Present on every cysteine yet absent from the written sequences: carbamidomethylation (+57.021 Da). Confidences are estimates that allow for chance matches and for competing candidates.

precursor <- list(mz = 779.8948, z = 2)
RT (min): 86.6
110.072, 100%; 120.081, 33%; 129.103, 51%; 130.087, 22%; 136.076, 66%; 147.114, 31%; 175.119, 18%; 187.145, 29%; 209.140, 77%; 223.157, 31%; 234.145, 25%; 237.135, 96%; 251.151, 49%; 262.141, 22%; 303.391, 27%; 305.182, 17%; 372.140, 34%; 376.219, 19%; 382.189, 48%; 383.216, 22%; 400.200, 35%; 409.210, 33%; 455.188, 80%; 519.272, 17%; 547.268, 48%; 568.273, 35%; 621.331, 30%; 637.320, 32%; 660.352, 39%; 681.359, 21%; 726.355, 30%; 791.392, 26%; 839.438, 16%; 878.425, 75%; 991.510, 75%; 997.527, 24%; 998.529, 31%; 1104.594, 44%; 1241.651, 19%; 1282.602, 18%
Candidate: WMHLISTGQEAASK [99%]
Precursor mass error: +9.0 ppm; Share of listed intensity explained: 52%; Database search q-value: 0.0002; Protein match: Leucine-rich PPR motif-containing protein, mitochondrial (bsf, Q9VJ86); Residues: 1253-1266; Protein's organism: Drosophila melanogaster; Measured neutral mass: 1557.775 Da; Residues the ladder does not order: W1-M2, T7-E10
Peak annotations: 110.072 -> imm H, 455.188 -> b3, 878.425 -> y9, 991.510 -> y10, 129.103 -> y1-H2O, 251.151 -> HL internal, 382.189 -> MHL internal, 1104.594 -> y11, 568.273 -> b4, 147.114 -> y1, 223.157 -> HL-CO internal, 621.331 -> y12²⁺, 791.392 -> y8, 234.145 -> y2, 130.087 -> y1-NH3, 681.359 -> b5, 1241.651 -> y12, 376.219 -> y4, 305.182 -> y3

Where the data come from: The biological source of the sample is Drosophila melanogaster. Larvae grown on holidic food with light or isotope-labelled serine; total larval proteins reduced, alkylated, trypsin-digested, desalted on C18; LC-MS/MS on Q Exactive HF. Protein digestion was performed with trypsin. Dissociation method: HCD.